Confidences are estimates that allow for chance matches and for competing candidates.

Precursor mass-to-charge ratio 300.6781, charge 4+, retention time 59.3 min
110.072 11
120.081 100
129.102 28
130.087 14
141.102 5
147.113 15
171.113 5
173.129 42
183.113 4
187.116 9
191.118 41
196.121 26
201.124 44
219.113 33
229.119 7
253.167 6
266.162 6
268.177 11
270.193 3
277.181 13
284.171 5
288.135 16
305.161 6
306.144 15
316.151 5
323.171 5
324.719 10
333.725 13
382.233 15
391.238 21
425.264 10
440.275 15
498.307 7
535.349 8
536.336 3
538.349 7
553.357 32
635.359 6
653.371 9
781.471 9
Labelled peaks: 147.11 (y(1)), 284.17 (y(2)), 440.28 (y(3)), 553.36 (y(4)), 277.18 (y(4)²⁺), 333.73 (y(5)²⁺), 781.47 (y(6)), 391.24 (y(6)²⁺), 219.11 (b(2)), 306.14 (b(3)), 129.10 (y(1)-H2O), 130.09 (y(1)-NH3), 266.16 (y(2)-H2O), 535.35 (y(4)-H2O), 536.34 (y(4)-NH3), 382.23 (y(6)-H2O²⁺), 288.14 (b(3)-H2O), 191.12 (a(2)), 173.13 (int(SI-CO)), 183.11 (int(SI-H2O)), 201.12 (int(SI)), 229.12 (int(ID)), 270.19 (int(IR)), 316.15 (int(SID)), 498.31 (int(DIIR)), 110.07 (H immonium), 120.08 (F immonium)
First choice: AFSIDIIRHK
P(correct): 99%
Modifications: none; Formula: C55H90N16O14; Error: +0.9 ppm; Bonds covered: 8 of 9; From protein: Microtubule-actin cross-linking factor 1, isoforms 6/7 (Macf1, Q69ZZ9); Taxon: Mus musculus; Order taken from the database: A1-F2

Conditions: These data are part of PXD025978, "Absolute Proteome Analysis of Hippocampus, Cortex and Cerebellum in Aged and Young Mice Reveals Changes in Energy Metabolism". This one is from Mus musculus. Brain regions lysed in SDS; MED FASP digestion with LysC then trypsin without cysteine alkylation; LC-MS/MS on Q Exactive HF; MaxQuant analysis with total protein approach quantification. Protease for the digest: trypsin. Instrument: Q Exactive HF, HCD.